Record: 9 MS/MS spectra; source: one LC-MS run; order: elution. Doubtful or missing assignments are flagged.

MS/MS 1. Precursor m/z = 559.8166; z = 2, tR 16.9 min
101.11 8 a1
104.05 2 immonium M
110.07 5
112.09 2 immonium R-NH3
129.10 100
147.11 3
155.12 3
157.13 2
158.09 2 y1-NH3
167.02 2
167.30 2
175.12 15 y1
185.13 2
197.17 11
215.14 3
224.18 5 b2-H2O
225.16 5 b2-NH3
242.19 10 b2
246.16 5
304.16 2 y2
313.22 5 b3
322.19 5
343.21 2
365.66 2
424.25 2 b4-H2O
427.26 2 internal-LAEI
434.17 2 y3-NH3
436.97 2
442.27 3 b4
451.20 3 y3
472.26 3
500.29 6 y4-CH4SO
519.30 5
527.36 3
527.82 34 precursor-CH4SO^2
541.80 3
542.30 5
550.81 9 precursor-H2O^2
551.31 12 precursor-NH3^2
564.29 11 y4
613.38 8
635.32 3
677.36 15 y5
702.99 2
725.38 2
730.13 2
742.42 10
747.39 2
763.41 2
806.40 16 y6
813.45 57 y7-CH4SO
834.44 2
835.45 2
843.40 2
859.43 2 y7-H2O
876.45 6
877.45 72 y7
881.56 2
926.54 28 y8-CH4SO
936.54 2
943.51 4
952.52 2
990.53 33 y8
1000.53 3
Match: KLAEIIM(ox)ER 99%

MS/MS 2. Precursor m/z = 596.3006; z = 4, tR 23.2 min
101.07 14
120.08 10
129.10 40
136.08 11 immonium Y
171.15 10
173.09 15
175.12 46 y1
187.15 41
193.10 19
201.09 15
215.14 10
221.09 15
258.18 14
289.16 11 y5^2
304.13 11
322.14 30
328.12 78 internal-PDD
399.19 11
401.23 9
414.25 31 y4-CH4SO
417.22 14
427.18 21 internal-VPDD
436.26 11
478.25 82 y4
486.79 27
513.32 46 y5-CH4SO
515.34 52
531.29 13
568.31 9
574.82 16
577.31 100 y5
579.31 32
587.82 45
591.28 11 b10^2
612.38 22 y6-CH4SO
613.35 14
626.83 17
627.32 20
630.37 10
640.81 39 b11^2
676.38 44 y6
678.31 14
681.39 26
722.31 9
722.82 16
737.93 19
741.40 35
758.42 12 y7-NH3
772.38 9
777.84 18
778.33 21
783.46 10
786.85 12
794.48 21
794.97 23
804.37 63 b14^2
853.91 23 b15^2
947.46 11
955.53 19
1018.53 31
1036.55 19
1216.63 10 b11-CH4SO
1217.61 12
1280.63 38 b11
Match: AKEYM(ox)DKGELVPDDVVVGM(ox)VR 90%

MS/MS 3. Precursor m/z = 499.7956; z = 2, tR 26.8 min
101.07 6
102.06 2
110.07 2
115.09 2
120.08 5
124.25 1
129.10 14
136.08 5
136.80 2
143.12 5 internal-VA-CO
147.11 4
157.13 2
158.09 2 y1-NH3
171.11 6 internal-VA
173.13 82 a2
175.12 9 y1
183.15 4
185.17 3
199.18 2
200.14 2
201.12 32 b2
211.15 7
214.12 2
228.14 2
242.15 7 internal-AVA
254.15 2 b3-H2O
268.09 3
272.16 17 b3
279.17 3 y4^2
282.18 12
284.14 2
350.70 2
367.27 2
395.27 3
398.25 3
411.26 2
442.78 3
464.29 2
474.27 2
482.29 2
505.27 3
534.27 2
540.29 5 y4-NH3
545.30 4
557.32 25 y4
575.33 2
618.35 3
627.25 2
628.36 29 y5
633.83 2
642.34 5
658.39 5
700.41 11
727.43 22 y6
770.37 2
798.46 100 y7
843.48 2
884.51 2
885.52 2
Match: TVAVAPWVR 98%

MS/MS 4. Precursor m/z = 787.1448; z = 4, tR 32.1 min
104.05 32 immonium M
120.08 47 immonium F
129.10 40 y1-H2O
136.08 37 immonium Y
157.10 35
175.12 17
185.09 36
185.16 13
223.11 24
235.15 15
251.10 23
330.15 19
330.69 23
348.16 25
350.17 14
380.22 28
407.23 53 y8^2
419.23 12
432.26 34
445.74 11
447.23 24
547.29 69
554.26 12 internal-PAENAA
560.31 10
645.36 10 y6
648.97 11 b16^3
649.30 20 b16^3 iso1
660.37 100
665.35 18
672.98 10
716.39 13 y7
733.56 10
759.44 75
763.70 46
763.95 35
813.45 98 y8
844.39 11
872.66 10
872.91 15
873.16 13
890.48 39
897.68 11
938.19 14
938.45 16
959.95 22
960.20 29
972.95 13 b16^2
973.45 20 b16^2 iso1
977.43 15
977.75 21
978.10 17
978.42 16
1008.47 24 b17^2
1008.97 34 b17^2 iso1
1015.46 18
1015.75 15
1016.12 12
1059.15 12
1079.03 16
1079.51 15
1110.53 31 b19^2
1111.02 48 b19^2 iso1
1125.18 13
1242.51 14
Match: FKTM(ox)QGYHVLHPMGWDAFGLPAENAAIK 30% / FKTMQGYHVLHPM(ox)GWDAFGLPAENAAIK 30%

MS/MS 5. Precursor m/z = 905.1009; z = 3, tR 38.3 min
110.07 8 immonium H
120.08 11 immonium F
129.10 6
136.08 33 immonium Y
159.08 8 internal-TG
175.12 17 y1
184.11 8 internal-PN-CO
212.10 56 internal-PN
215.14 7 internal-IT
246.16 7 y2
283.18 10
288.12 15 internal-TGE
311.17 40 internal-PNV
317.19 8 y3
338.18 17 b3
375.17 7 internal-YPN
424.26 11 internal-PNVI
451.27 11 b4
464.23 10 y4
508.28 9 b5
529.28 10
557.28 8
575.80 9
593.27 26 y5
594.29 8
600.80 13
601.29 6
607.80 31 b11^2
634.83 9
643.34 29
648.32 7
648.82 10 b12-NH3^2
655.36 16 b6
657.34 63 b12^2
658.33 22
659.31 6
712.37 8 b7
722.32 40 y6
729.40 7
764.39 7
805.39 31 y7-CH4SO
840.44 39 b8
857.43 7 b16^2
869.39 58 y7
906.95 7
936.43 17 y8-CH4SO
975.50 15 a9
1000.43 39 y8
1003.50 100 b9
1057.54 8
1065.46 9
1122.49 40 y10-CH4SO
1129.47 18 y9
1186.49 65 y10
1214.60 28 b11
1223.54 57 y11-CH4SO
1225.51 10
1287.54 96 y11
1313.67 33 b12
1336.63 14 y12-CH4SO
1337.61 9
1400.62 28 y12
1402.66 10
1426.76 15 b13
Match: LSHLGFGQYPNVITGEMFEEM(ox)AAR 99%

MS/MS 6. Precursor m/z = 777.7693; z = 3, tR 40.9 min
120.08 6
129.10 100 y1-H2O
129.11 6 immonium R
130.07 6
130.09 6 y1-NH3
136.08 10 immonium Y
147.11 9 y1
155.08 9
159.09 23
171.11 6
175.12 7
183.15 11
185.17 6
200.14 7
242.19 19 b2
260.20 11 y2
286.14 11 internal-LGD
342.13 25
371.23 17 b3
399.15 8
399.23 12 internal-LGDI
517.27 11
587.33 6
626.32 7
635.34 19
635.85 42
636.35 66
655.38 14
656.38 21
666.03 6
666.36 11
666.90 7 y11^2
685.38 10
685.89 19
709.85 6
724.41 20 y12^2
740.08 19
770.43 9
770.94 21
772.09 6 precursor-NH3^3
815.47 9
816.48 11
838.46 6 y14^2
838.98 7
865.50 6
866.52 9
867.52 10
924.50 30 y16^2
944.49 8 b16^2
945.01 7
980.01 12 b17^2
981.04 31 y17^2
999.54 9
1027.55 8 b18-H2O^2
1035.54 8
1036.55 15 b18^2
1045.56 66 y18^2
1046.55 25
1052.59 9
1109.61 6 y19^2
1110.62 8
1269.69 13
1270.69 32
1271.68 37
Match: LKELGDIDDRELVYVEAIIK 99%

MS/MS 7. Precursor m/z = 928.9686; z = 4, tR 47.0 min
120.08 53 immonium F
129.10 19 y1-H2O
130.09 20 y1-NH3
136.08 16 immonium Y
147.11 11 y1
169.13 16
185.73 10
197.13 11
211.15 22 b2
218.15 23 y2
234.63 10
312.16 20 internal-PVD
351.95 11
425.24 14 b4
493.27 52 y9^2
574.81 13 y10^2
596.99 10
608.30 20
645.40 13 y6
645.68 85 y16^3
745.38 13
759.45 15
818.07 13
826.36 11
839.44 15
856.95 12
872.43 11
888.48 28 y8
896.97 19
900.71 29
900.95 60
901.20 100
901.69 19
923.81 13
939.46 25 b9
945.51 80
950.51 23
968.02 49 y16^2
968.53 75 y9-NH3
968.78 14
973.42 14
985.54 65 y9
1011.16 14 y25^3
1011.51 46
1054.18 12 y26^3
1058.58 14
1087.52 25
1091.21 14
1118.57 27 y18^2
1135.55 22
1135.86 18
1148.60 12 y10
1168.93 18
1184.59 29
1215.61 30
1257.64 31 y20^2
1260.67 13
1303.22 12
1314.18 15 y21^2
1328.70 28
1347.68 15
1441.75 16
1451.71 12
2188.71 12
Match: IPVDQEGAEFLFMWDPREIKYYPQDVQSIAK 99%

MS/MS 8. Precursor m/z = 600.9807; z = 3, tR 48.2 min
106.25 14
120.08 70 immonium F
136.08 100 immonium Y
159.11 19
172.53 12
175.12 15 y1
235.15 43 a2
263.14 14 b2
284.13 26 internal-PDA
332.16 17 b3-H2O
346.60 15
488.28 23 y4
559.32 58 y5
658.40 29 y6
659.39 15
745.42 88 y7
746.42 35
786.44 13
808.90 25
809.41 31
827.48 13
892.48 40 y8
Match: YVSLPDAYFSVAEALR 90%

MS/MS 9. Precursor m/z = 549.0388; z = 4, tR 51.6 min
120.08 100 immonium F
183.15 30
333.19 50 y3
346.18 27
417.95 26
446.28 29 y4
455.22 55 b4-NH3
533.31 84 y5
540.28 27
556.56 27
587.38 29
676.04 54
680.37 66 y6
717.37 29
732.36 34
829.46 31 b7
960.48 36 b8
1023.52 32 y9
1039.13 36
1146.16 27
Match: DIDKPFLMPIEDVFSITGR 90%

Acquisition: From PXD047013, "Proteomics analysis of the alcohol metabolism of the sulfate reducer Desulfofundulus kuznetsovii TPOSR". Source organism: Desulfofundulus sp. TPOSR. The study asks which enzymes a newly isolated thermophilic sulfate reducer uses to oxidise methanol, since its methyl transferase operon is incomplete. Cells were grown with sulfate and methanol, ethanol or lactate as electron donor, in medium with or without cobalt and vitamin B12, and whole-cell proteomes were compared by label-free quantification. Experimental condition: strain: TPOSR (DSM 110707); genome: GCF_011393055.1; material: cells; treatment: lactate (20 mM) as electron donor; time: mid-exponential phase. Protein digestion was performed with trypsin. Setup: Orbitrap Exploris 480, HCD.